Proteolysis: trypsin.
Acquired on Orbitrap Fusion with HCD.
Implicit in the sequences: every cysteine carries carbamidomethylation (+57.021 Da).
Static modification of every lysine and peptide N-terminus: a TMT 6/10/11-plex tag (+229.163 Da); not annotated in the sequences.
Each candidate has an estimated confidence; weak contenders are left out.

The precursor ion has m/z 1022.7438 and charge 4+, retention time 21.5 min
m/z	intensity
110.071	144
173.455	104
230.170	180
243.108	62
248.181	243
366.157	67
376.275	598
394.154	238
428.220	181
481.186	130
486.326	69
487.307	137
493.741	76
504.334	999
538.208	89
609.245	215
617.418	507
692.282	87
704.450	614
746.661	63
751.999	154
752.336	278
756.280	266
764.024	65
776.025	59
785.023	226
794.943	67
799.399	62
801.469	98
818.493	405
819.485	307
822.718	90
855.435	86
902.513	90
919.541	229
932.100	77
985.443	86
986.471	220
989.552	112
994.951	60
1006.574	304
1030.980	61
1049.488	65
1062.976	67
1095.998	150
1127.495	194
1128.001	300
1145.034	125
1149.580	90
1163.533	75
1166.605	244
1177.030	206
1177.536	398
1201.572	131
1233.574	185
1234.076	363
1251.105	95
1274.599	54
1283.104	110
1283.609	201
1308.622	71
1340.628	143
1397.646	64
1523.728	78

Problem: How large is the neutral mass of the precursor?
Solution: First m/z − 1.00728, then × 4: 4086.946 Da.

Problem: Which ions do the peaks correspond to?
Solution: immonium H = 110.07 | cleaved tag = 230.17 | internal QN = 243.11 | y1 = 376.28 | b6++ = 428.22 | y2-H2O = 486.33 | y2-NH3 = 487.31 | b7++ = 493.74 | y2 = 504.33 | y3 = 617.42 | y4 = 704.45 | b18+++ = 752.34 | y5-NH3 = 801.47 | y5 = 818.49 | b6 = 855.44 | y6-NH3 = 902.51 | y6 = 919.54 | b23+++ = 932.10 | b7 = 986.47 | y7-NH3 = 989.55 | b16++ = 994.95 | y7 = 1006.57 | b18++ = 1128.00 | y8-NH3 = 1149.58 | y8 = 1166.61 | b19++ = 1177.54 | b20++ = 1234.08 | b21-H2O++ = 1274.60 | b21++ = 1283.61 | b10-NH3 = 1308.62 | b22++ = 1340.63 | b23++ = 1397.65

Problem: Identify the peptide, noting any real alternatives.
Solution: CIHSGAMPQNYQDSLGHEVIVNNQCSTNSLQK
Conf.: strong
Close rivals: none in contention

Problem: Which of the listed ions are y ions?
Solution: y1, y2, y3, y4, y5, y6, y7 and y8.

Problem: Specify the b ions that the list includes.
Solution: b6, b7, b16, b18, b19, b20, b21, b22 and b23.

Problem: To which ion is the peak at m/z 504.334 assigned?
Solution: m/z 504.334 is identified as y2, representing the last 2 residues (QK), charge 1+.